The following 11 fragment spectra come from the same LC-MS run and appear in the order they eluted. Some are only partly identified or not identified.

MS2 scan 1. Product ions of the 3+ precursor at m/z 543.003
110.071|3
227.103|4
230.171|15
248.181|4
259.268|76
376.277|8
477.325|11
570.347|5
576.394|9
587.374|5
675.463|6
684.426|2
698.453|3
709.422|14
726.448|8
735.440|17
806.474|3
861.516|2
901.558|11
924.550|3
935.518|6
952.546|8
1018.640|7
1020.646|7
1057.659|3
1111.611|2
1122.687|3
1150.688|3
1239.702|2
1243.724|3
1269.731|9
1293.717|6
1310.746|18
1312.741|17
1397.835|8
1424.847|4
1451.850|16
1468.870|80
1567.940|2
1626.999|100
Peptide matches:
#1 [+229.1629]-EK[+229.1629]STFVTK[+229.1629] 35%
#2 another sequence or form 65%
Precursor neutral mass: 1625.987 Da
Ions assigned: 376.277 -> y1, 477.325 -> y2, 576.394 -> y3, 1150.688 -> b6, 698.453 -> b2-H2O, 1122.687 -> a6, 1626.999 -> p, 230.171 -> cleaved tag

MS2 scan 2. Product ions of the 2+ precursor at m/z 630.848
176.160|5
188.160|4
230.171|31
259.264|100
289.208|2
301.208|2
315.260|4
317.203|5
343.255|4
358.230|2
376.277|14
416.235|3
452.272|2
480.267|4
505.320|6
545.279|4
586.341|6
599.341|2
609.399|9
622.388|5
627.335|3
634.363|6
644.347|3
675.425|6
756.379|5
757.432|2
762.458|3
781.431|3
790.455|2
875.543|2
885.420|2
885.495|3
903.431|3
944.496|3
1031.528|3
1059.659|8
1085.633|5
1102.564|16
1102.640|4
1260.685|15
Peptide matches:
#1 [+229.1629]-SYFSNGK[+229.1629] 40%
#2 another sequence or form 60%
Precursor neutral mass: 1259.681 Da
Ions assigned: 376.277 -> y1, 634.363 -> y4, 781.431 -> y5, 944.496 -> y6, 317.203 -> b1, 480.267 -> b2, 627.335 -> b3, 885.420 -> b6, 289.208 -> a1, 452.272 -> a2, 599.341 -> a3, 230.171 -> cleaved tag

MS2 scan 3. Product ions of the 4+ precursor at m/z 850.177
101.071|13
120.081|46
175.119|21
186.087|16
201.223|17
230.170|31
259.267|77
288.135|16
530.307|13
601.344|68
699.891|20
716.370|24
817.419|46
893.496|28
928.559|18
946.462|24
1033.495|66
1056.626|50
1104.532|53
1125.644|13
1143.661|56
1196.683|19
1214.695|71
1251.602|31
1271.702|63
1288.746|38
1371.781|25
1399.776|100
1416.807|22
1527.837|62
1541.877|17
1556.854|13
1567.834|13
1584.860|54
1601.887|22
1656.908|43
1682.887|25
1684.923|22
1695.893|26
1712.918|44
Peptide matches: no reliable match
Precursor neutral mass: 3396.679 Da

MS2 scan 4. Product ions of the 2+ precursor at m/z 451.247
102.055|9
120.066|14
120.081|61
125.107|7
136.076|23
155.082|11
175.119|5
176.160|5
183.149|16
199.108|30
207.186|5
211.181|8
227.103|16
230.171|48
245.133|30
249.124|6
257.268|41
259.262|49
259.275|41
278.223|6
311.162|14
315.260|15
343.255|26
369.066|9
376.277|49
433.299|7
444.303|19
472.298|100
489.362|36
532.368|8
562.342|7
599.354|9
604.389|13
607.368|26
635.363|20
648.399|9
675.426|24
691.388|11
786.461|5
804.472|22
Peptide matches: unassigned
Precursor neutral mass: 900.479 Da

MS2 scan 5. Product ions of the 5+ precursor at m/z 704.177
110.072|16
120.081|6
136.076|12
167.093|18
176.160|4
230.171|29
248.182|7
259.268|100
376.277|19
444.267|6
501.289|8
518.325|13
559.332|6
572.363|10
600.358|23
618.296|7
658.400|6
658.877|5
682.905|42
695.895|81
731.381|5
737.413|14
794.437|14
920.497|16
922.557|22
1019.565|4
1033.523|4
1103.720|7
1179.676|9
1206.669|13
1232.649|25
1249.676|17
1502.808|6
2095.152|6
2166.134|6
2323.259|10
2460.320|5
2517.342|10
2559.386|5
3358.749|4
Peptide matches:
#1 [+229.1629]-VDGVHYVHLDEDRYEEAVGEELK[+229.1629]K[+229.1629] 90%
Mods: a TMT 6/10/11-plex tag on the N-terminus, a TMT 6/10/11-plex tag on K23 and a TMT 6/10/11-plex tag on K24; Calculated monoisotopic mass: 3515.8505 Da; Intensity explained: 22%; Precursor neutral mass: 3515.849 Da
Ions assigned: 376.277 -> y1, 444.267 -> b2, 501.289 -> b3, 600.358 -> b4, 737.413 -> b5, 572.363 -> y6-H2O 2+, 110.072 -> imm. H, 136.076 -> imm. Y, 230.171 -> cleaved tag
Probable second peptide in the scan: [+229.1629]-EVTVFDVYEGEHMEEGK[+229.1629]K[+229.1629], 4+, precursor 704.12. Ions: 559.332 -> b3, 658.400 -> b4, 920.497 -> b6, 1019.565 -> b7, 1502.808 -> y9

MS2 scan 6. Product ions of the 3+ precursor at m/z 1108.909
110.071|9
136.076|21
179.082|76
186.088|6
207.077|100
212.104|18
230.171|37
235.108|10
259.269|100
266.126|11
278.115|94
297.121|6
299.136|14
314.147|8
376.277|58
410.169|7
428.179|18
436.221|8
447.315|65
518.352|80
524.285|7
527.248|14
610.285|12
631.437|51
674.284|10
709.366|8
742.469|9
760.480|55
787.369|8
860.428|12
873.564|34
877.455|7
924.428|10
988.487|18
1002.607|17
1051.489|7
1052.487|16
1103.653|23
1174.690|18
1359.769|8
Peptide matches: no reliable match
Precursor neutral mass: 3323.705 Da

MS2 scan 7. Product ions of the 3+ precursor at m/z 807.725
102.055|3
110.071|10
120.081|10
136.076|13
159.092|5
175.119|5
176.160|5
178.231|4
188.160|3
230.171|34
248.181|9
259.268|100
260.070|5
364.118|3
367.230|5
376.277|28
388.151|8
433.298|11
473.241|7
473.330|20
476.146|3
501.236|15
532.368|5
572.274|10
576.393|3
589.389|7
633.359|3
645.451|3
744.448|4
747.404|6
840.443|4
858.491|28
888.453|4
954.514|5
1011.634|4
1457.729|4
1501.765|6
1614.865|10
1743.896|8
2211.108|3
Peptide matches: not identified
Precursor neutral mass: 2420.153 Da

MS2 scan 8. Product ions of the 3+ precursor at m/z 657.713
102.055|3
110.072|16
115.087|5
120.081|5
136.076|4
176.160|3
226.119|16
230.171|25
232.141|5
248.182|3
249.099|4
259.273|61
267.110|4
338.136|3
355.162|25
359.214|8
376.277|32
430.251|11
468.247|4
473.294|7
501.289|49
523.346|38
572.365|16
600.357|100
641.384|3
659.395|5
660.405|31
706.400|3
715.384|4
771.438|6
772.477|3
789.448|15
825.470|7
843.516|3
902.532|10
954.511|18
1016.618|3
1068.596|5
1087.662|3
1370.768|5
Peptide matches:
#1 [+229.1629]-AIASSLAEEGAAVIINGR 60%
#2 another sequence or form 40%
Precursor neutral mass: 1970.117 Da
Ions assigned: 232.141 -> y2, 572.365 -> b4, 659.395 -> b5, 772.477 -> b6, 843.516 -> b7, 641.384 -> b5-H2O, 102.055 -> imm. E, 230.171 -> cleaved tag
Probable second peptide in the scan: [+229.1629]-EAAVPQEIIEHFK[+229.1629], 3+, precursor 657.04. Ions: 376.277 -> y1, 430.251 -> b2, 501.289 -> b3, 523.346 -> y2, 600.357 -> b4, 660.405 -> y3, 789.448 -> y4, 825.470 -> b6, 902.532 -> y5, 954.511 -> b7

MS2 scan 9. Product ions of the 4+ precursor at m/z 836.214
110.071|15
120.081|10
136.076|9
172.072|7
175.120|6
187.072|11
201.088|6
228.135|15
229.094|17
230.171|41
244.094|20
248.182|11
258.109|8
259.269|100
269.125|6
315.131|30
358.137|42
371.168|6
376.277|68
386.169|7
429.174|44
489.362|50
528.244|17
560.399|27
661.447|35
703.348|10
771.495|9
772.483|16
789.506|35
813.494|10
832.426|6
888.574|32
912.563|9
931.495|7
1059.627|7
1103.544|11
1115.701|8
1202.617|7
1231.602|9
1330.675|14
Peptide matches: no peptide assigned
Precursor neutral mass: 3340.827 Da

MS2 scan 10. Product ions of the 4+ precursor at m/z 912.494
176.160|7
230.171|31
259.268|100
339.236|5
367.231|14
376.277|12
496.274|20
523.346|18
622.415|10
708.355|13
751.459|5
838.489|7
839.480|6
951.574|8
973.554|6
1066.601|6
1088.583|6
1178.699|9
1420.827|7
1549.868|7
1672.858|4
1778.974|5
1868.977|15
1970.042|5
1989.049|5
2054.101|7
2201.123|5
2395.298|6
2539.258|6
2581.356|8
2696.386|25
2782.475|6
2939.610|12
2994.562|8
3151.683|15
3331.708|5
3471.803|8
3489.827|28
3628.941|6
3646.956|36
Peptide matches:
#1 [+229.1629]-HATPHIFRHTHISM[+15.9949]LTEARVDITTIM[+15.9949]K[+229.1629] 60%
#2 another sequence or form 40%
Precursor neutral mass: 3645.947 Da
Ions assigned: 376.277 -> y1, 838.489 -> y5, 951.574 -> y6, 1066.601 -> y7, 1970.042 -> y15, 367.231 -> b1, 839.480 -> b12 2+, 2581.356 -> b20, 2696.386 -> b21, 2994.562 -> b24-NH3, 339.236 -> a1, 3646.956 -> p, 230.171 -> cleaved tag

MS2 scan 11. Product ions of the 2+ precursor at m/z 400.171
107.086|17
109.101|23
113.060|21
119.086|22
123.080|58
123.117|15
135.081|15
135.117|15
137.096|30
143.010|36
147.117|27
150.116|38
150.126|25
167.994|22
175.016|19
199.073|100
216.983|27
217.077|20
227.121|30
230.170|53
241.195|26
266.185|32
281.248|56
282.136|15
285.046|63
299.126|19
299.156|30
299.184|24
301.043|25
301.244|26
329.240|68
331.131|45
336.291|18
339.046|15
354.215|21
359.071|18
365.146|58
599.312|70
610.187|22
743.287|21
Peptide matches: no reliable match
Precursor neutral mass: 798.327 Da

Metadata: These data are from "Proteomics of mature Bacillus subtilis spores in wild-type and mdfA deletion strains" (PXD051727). The sample was sourced from Bacillus subtilis PY79. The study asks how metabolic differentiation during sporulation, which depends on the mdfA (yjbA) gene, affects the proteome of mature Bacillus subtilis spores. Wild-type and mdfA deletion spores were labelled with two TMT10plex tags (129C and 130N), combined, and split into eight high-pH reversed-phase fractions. Recorded for this sample: strain: PY79; material: mature spores; extract: high pH reversed-phase peptide fraction; fraction: 3. Peptides were generated by digestion with trypsin. Instrument used: Orbitrap Fusion.